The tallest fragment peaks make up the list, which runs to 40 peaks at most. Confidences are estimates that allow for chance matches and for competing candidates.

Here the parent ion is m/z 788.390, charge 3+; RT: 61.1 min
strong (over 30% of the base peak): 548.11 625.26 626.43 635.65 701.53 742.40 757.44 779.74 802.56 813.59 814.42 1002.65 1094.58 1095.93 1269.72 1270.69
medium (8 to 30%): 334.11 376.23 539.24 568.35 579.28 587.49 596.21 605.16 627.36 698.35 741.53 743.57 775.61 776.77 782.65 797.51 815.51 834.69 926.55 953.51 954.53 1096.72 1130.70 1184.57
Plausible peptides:
#1 GTQAGAIAEHYGIPAISTGDMFR [0.90]
Intensity explained: 42%
Precursor neutral mass: 2362.148 Da
Identified fragments:
* 548.11 = y10^2
* 568.35 = y4
* 625.26 = y5
* 635.65 = b13^2
* 782.65 = prec-H2O^3
* 813.59 = y7
* 814.42 = y7 iso1
* 926.55 = y8
* 1094.58 = y10
* 1269.72 = b13
* 1270.69 = b13 iso1

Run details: Origin (species): Cutibacterium granulosum DSM 20700. Proteins were cut into peptides with trypsin. Instrument used: Orbitrap Fusion Lumos. Fragmentation used: CID. MS2 resolution: low (0.5 m/z tolerance).